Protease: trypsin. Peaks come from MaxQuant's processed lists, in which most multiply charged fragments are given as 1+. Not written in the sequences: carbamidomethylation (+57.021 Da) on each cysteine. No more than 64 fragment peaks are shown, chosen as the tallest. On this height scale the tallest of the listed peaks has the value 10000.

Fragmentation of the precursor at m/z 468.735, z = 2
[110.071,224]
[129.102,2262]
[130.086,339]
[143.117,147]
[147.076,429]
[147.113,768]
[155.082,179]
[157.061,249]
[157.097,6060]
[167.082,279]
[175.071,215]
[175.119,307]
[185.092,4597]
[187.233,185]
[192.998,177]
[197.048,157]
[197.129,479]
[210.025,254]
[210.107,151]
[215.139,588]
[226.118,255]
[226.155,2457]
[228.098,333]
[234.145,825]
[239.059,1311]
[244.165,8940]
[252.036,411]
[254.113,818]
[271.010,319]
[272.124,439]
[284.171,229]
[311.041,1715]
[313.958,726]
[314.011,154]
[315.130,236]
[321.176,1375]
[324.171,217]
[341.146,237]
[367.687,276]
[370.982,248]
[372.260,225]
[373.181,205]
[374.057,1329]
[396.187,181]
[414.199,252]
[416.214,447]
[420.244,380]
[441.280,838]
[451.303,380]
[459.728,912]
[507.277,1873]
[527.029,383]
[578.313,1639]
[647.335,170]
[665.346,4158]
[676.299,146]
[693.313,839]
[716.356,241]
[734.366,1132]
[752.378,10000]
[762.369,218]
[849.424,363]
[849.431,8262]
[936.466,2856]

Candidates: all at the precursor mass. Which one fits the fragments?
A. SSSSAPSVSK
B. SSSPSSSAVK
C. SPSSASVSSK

Pick C, SPSSASVSSK. The counts of b and y ions that match are 5 for A, 4 for B and 11 for C.

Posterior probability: 0.99
Peak annotations: 147.113 y1; 234.145 y2; 321.176 y3; 420.244 y4; 507.277 y5; 578.313 y6; 665.346 y7; 752.378 y8; 849.431 y9; 185.092 b2; 272.124 b3; 129.102 y1-H2O; 130.086 y1-NH3; 647.335 y7-H2O; 324.171 y7-H2O++; 734.366 y8-H2O; 367.687 y8-H2O++; 416.214 y9-H2O++; 167.082 b2-H2O; 254.113 b3-H2O; 341.146 b4-H2O; 157.097 a2; 459.728 prec-H2O++; 936.466 prec; 147.076 int. SS-CO; 157.061 int. SS-H2O; 175.071 int. SS